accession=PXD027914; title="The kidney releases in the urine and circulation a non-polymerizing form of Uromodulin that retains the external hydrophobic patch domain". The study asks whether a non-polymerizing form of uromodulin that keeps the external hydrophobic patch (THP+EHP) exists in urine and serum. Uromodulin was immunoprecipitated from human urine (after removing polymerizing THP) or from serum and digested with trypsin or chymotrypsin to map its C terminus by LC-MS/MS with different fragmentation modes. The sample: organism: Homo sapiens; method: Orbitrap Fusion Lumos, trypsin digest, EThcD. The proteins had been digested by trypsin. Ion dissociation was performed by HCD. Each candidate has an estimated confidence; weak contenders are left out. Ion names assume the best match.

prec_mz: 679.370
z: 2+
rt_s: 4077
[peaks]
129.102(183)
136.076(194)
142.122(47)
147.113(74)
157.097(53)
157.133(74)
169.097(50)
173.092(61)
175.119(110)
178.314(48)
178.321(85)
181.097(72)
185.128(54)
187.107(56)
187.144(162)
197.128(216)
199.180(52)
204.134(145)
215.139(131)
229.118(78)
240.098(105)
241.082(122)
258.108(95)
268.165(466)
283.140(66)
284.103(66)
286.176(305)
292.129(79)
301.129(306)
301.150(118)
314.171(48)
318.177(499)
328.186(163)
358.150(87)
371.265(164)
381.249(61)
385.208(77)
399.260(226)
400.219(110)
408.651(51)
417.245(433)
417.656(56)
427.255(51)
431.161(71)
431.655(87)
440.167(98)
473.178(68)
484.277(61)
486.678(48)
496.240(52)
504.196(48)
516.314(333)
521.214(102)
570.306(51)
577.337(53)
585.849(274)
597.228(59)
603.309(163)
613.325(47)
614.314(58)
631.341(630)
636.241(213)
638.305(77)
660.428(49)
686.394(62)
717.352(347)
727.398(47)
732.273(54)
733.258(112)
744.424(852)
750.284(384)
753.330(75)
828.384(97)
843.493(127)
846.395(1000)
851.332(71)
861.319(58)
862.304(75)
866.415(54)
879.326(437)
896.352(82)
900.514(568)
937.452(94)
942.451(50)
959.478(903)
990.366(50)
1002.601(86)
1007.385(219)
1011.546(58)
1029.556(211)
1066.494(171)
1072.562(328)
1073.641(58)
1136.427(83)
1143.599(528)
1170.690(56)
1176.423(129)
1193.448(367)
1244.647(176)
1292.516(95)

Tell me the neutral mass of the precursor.
1356.725 Da, which is the difference m/z − 1.00728 multiplied by 2.

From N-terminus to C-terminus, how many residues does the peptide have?
Residues: 12.

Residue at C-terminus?
R, that is, arginine.

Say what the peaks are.
175.119: y1
417.245: y3
603.309: y5
717.352: y6
846.395: y7
959.478: y8
1072.562: y9
1143.599: y10
1244.647: y11
215.139: b2
286.176: b3
399.260: b4
400.219: y3-NH3
828.384: y7-H2O
942.451: y8-NH3
614.314: y11-NH3^2
197.128: b2-H2O
268.165: b3-H2O
381.249: b4-H2O
187.144: a2
371.265: a4
427.255: int(ALIE)

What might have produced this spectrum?
ITALIENGELER [very strong]
Likely interfering peptide: YHGYDNEQEGVLDVVNGK (3+), giving y1 147.113, y2 204.134, b2 301.129, y3 318.177, b3 358.150, y5 516.314, b4 521.214, y6 631.341, b5 636.241, y7 744.424, b6 750.284, y8 843.493, b7 879.326, y9 900.514, b8 1007.385, y10 1029.556, b9 1136.427, b10 1193.448, b11 1292.516